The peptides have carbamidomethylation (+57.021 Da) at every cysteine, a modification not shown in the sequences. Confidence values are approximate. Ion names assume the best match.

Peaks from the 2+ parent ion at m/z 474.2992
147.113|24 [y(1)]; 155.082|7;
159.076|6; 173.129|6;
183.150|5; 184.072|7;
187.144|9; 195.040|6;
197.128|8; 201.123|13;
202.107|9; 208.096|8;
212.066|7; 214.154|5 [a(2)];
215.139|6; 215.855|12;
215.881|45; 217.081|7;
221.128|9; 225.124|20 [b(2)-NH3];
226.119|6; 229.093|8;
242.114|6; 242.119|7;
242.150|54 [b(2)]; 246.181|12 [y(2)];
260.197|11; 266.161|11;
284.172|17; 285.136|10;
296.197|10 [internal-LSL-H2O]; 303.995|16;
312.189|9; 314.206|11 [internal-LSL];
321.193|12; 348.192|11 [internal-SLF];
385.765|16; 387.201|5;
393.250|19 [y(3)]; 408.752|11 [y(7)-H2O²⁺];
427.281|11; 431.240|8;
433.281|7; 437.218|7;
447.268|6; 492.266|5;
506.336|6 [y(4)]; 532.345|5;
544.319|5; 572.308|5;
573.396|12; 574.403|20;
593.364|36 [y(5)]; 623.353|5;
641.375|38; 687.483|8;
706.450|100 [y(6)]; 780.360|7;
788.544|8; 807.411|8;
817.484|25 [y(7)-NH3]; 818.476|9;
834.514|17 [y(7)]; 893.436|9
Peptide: LQLSLFVK
Match probability: 0.99
Could also be: none
Modified residues: none | Elemental formula: C46H78N10O11 | Share of listed intensity explained: 42% | Cleavages seen: 7 of 7 | Taxon: Bos taurus | Observed mass: 946.584 Da
Likely co-fragmented peptide: AVEHLDDLPGALSELSDLHAHK, charge 5, m/z 474.24; its peaks: y(2) at 284.172 | b(4) at 437.218 | y(4) at 492.266 | y(7) at 807.411 | b(8) at 893.436

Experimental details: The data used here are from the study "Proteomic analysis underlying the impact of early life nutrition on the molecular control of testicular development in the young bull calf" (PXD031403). The sample analysed here came from Bos taurus. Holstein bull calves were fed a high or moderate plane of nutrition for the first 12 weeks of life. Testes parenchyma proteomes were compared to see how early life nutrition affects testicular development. Digestion enzyme: trypsin. Measured on Q Exactive (HCD).